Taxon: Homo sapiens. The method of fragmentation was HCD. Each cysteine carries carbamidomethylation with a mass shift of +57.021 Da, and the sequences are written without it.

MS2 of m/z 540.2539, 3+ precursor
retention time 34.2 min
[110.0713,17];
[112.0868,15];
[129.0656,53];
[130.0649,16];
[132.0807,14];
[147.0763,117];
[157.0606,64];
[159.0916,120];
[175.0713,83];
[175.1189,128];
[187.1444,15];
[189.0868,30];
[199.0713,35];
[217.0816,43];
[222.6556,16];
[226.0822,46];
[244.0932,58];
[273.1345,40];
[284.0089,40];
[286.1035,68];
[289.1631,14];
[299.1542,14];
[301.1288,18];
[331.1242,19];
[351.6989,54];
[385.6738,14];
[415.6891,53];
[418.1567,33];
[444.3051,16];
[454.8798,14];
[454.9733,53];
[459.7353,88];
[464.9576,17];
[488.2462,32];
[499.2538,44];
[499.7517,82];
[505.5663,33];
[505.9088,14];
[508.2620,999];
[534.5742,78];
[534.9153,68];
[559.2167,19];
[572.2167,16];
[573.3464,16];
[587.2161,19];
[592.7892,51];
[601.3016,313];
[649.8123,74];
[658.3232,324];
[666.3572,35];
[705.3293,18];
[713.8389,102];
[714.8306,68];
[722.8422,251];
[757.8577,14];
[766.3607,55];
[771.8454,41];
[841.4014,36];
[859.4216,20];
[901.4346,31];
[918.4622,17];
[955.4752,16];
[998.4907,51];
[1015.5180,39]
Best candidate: SSENWPSEEEIRR - 0.99
Formula: C67H103N21O26; Monoisotopic mass: 1617.7383 Da; Matched intensity: 83%; Taxon: Homo sapiens; Neutral mass: 1617.740 Da; Order not shown by the fragments: S7-E8, I11-R12
Interpreted peaks: 112.0868 is imm R-NH3, 147.0763 is a2, 157.0606 is b2-H2O, 159.0916 is imm W, 175.0713 is b2, 175.1189 is y1, 189.0868 is int SE-CO, 199.0713 is int SE-H2O, 217.0816 is int SE, 222.6556 is y3^2, 226.0822 is int EN-H2O, 244.0932 is int EN, 273.1345 is int NW-CO, 286.1035 is b3-H2O, 301.1288 is int NW, 331.1242 is int SEN, 351.6989 is y5^2, 418.1567 is b4, 444.3051 is y3, 459.7353 is y7^2, 499.2538 is y8-H2O^2, 499.7517 is y8-NH3^2, 508.2620 is y8^2, 534.5742 is precursor-NH3^3, 572.2167 is int PSEEE, 573.3464 is y4, 592.7892 is y9-NH3^2, 601.3016 is y9^2, 649.8123 is y10-NH3^2, 658.3232 is y10^2, 713.8389 is y11-H2O^2, 722.8422 is y11^2, 766.3607 is y12^2, 901.4346 is y7-NH3, 918.4622 is y7, 998.4907 is y8-NH3, 1015.5180 is y8